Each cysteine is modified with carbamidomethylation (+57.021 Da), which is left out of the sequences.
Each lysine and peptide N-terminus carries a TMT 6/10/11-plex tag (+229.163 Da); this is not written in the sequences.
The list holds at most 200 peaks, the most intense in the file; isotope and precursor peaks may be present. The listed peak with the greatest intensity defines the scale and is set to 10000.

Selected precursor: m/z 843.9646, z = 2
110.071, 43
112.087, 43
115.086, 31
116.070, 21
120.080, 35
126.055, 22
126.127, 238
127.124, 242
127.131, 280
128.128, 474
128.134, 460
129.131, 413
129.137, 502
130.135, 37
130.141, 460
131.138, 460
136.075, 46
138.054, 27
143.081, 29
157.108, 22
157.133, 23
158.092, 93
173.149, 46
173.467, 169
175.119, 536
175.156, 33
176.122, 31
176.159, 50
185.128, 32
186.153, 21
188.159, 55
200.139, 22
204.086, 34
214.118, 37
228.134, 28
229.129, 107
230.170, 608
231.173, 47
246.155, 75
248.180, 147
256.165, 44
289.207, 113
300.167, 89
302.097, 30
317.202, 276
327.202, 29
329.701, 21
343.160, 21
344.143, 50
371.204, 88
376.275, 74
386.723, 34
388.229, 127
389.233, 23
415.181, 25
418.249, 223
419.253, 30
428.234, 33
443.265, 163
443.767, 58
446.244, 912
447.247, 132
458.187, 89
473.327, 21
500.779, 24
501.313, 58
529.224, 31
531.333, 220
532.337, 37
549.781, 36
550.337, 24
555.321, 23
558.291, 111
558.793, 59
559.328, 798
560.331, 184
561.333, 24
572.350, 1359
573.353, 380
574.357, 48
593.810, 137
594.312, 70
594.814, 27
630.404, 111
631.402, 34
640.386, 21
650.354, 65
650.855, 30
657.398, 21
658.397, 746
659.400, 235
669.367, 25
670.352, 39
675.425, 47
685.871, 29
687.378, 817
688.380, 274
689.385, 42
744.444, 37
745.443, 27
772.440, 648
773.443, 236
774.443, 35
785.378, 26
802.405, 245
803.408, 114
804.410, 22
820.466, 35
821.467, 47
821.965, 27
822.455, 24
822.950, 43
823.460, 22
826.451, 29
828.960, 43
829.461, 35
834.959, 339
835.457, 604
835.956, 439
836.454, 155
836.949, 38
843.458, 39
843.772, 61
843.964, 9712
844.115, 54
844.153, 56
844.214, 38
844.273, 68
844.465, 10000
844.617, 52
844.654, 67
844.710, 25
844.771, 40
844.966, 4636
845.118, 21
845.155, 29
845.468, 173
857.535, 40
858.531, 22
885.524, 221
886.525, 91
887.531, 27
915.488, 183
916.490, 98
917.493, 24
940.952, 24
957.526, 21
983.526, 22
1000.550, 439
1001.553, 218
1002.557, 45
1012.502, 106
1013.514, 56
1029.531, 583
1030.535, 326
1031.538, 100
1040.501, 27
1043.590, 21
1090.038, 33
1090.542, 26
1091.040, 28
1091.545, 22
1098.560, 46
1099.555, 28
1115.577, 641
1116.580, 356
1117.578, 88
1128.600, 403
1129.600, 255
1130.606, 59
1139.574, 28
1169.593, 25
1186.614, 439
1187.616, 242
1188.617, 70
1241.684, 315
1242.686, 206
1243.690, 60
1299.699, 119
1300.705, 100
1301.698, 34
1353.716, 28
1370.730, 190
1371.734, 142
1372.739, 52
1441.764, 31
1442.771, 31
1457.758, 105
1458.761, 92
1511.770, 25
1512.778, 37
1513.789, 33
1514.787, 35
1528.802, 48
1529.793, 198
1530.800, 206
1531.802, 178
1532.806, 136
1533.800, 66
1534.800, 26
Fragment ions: 175.119 is y1, 246.155 is y2, 388.229 is y4, 501.313 is y5, 572.350 is y6, 687.378 is y7, 802.405 is y8, 915.488 is y9, 1029.531 is y10, 1128.600 is y11, 1241.684 is y12, 685.871 is y13++, 317.202 is b1, 446.244 is b2, 559.328 is b3, 658.397 is b4, 772.440 is b5, 885.524 is b6, 1000.550 is b7, 1115.577 is b8, 1186.614 is b9, 1299.699 is b10, 1370.730 is b11, 1441.764 is b12, 157.108 is y1-H2O, 158.092 is y1-NH3, 229.129 is y2-NH3, 300.167 is y3-NH3, 371.204 is y4-NH3, 555.321 is y6-NH3, 669.367 is y7-H2O, 670.352 is y7-NH3, 785.378 is y8-NH3, 1012.502 is y10-NH3, 428.234 is b2-H2O, 640.386 is b4-H2O, 983.526 is b7-NH3, 1098.560 is b8-NH3, 1169.593 is b9-NH3, 1353.716 is b11-NH3, 289.207 is a1, 418.249 is a2, 531.333 is a3, 630.404 is a4, 744.444 is a5, 834.959 is p-H2O++, 835.457 is p-NH3++, 843.964 is p++, 115.086 is int. AA-CO, 143.081 is int. AA, 157.133 is int. AI-CO, 185.128 is int. AI, 200.139 is int. NI-CO, 214.118 is int. VN, 228.134 is int. NI, 256.165 is int. AIA, 302.097 is int. DDA, 327.202 is int. LVN, 343.160 is int. NID, 344.143 is int. IDD, 415.181 is int. IDDA, 458.187 is int. NIDD, 112.087 is imm R-NH3, 230.170 is intact tag, 126.127 is reporter ion, 127.124 is reporter ion, 127.131 is reporter ion, 128.128 is reporter ion, 128.134 is reporter ion, 129.131 is reporter ion, 129.137 is reporter ion, 130.135 is reporter ion, 130.141 is reporter ion, 131.138 is reporter ion, 176.122 is y1 isotope, 231.173 is intact tag isotope, 389.233 is y4 isotope, 419.253 is a2 isotope, 447.247 is b2 isotope, 532.337 is a3 isotope, 560.331 is b3 isotope, 561.333 is b3 2nd isotope, 573.353 is y6 isotope, 574.357 is y6 2nd isotope, 631.402 is a4 isotope, 659.400 is b4 isotope, 688.380 is y7 isotope, 689.385 is y7 2nd isotope, 745.443 is a5 isotope, 773.443 is b5 isotope, 774.443 is b5 2nd isotope, 803.408 is y8 isotope, 804.410 is y8 2nd isotope, 835.956 is p-NH3++ isotope, 836.454 is p-NH3++ 2nd isotope, 836.949 is p-NH3++ 3rd isotope, 886.525 is b6 isotope, 887.531 is b6 2nd isotope, 916.490 is y9 isotope, 917.493 is y9 2nd isotope, 1001.553 is b7 isotope, 1002.557 is b7 2nd isotope, 1013.514 is y10-NH3 isotope, 1030.535 is y10 isotope, 1031.538 is y10 2nd isotope, 1099.555 is b8-NH3 isotope, 1116.580 is b8 isotope, 1117.578 is b8 2nd isotope, 1129.600 is y11 isotope, 1130.606 is y11 2nd isotope, 1187.616 is b9 isotope, 1188.617 is b9 2nd isotope, 1242.686 is y12 isotope, 1243.690 is y12 2nd isotope, 1300.705 is b10 isotope, 1301.698 is b10 2nd isotope, 1371.734 is b11 isotope, 1372.739 is b11 2nd isotope, 1442.771 is b12 isotope
Ranking:
1) SELVNIDDAIAAAR [0.99]
Precursor error: -0.3 ppm; Explained intensity: 63%; Cleavages seen: 13 of 13; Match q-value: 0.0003; Species: Chaetomium thermophilum; Precursor neutral mass: 1685.915 Da

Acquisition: The sample material stems from Thermochaetoides thermophila. The peptides result from digestion with trypsin. Instrument: Q Exactive Plus, HCD.